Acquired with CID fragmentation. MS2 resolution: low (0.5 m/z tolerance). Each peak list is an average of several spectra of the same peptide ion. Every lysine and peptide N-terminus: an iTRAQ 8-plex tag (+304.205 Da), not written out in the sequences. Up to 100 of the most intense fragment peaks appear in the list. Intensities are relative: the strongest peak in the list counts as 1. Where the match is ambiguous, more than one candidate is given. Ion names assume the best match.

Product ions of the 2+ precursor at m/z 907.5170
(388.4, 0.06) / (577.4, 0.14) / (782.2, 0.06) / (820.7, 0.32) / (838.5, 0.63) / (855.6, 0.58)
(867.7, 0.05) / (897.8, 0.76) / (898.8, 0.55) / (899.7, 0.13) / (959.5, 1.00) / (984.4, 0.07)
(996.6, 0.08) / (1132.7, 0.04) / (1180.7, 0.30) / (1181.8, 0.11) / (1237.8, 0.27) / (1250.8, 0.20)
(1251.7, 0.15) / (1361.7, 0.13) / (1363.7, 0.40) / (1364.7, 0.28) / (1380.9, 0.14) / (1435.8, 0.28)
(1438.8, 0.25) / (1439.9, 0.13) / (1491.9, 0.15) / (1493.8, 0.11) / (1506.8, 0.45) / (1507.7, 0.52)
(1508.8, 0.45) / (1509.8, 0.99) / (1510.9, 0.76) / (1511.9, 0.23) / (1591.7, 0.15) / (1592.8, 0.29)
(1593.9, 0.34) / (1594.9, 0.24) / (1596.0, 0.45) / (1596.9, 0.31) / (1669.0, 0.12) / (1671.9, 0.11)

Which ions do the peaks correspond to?
855.6 y4, 1180.7 y7 +PLD, 1237.8 y8 +G, 1438.8 y10 +NS, 577.4 b3 +ANS, 959.5 b7, 1250.8 b9 +QY, 1363.7 b10 +L, 838.5 y4-NH3, 1181.8 y7 13C, 1251.7 b9 13C, 1364.7 b10 13C, 1439.9 y10 13C

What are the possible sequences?
ANSGPLDQYLK
Certainty: 99%

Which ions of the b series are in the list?
b3, b7, b9 and b10.

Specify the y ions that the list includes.
y4, y7, y8 and y10.

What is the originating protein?
Bifunctional aspartokinase/homoserine dehydrogenase 1, chloroplastic (AKHSDH1, Q9SA18), residues 670 to 680; number of other genes with the same peptide: 1.

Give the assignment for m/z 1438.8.
The ion at m/z 1438.8 is y10, corresponding to the last 10 residues (NSGPLDQYLK), charge 1+.